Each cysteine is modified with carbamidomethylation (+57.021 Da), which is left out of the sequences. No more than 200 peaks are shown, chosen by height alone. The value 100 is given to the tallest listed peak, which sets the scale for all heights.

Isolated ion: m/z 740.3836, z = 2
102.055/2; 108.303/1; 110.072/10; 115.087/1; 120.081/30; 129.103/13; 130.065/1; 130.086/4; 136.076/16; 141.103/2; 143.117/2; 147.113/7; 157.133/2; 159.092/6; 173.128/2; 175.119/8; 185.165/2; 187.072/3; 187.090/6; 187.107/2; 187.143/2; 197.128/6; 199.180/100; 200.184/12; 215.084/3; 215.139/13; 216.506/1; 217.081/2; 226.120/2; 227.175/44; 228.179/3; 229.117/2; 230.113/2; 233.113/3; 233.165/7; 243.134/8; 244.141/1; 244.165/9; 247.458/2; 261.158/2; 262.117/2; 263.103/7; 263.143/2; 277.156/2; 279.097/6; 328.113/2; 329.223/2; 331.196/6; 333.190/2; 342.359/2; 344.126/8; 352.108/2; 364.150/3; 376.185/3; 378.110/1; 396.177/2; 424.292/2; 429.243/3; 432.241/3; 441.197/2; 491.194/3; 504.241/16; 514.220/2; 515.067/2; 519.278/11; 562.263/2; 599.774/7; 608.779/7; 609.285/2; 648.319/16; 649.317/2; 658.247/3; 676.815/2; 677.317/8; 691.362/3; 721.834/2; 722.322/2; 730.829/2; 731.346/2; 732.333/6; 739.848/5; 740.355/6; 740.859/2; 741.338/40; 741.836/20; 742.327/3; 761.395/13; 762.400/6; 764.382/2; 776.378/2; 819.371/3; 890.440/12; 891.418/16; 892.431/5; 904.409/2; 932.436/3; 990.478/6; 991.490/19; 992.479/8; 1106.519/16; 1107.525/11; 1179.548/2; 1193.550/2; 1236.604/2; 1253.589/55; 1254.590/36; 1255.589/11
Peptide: IIFDTEIESTSPK
How sure: very high, 99%
Lower-ranked matches: nothing close
Modified residues: none; Order not shown by the fragments: none
Fragment assignments: imm(E) (102.055), imm(F) (120.081), y1-H2O (129.103), y1-NH3 (130.086), y1 (147.113), a2 (199.180), a2 M+1 (200.184), int(EI-CO) (215.139), int(DT) (217.081), b2 (227.175), b2 M+1 (228.179), int(IF-CO) (233.165), int(EI) (243.134), y2 (244.165), int(IF) (261.158), int(FD) (263.103), y3 (331.196), int(FDT) (364.150), int(IFD) (376.185), y4 (432.241), y5 (519.278), y6 (648.319), y6 M+1 (649.317), y7 (761.395), y7 M+1 (762.400), y8 (890.440), y9 (991.490), y10 (1106.519), y10 M+1 (1107.525), b11 (1236.604), y11 (1253.589), y11 M+1 (1254.590), y11 M+2 (1255.589)

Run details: The sample comes from Homo sapiens. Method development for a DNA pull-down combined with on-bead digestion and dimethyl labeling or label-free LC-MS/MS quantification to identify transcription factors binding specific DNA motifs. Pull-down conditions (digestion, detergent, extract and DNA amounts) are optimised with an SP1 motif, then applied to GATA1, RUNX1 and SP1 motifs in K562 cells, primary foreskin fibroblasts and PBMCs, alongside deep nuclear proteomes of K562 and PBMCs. Recorded for this sample: material: peripheral blood mononuclear cell nuclear extract; treatment: none (nuclear proteome); extract: nuclear extract, FASP digest; method: label-free, SAX fractionation; fraction: SAX pH 6. Fragmentation was carried out by HCD.